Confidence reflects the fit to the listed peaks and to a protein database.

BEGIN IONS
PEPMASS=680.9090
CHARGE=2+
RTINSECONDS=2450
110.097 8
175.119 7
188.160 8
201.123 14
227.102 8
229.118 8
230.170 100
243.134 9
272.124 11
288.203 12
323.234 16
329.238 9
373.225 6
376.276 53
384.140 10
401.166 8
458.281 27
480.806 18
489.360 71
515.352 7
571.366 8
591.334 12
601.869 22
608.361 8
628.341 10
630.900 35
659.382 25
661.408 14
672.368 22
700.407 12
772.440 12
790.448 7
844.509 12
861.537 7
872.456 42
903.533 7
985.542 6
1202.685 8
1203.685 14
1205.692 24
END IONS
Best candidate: (tmt)-K(succ)LEGDLK(tmt)
Est. probability: 0.45
Next best: (tmt)-K(succ)LEGDIK(tmt), 0.45
These differ only by I and L, which have the same mass.
Labelled peaks (top candidate): y1 at 376.276 | y2 at 489.360 | y4 at 661.408 | y5 at 790.448 | y6 at 903.533 | b1 at 458.281 | b2 at 571.366 | b3 at 700.407 | b5 at 872.456 | b6 at 985.542 | y5-18 at 772.440 | tag ion at 230.170

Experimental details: Species: Mus musculus. Sample details: strain: C57BL/6 background; material: tibialis anterior muscle; health: mixed: healthy and Duchenne muscular dystrophy models; time: 16 weeks of age; multiplexed genotypes: wild type, mdx, mdx52 (3 mice each); fraction: IEF fraction 22. Protease used: trypsin. Acquisition: HCD on Q Exactive.